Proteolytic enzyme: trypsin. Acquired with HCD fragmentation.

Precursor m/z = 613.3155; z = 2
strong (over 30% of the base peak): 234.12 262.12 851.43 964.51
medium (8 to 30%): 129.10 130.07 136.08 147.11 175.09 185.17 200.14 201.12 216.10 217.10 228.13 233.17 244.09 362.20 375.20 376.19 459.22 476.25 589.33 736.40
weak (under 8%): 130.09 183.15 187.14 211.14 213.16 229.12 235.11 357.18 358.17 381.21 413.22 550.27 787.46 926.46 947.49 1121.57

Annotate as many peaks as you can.
147.11 y1 +K; 362.20 y3 +NT; 476.25 y4 +N; 589.33 y5 +L; 736.40 y6 +F; 851.43 y7 +D; 964.51 y8 +I; 262.12 b2 +NF; 375.20 b3 +I; 129.10 y1-H2O; 130.09 y1-NH3; 459.22 y4-NH3; 947.49 y8-NH3; 358.17 b3-NH3; 234.12 a2; 200.14 internal LN-CO; 201.12 internal ID-CO; 216.10 internal NT; 228.13 internal LN; 229.12 internal ID

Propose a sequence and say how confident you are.
NFIDFLNNTK
Assignment confidence: very high

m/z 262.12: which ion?
You are looking at b2 at m/z 262.12, which corresponds to the first 2 residues (NF), charge 1+.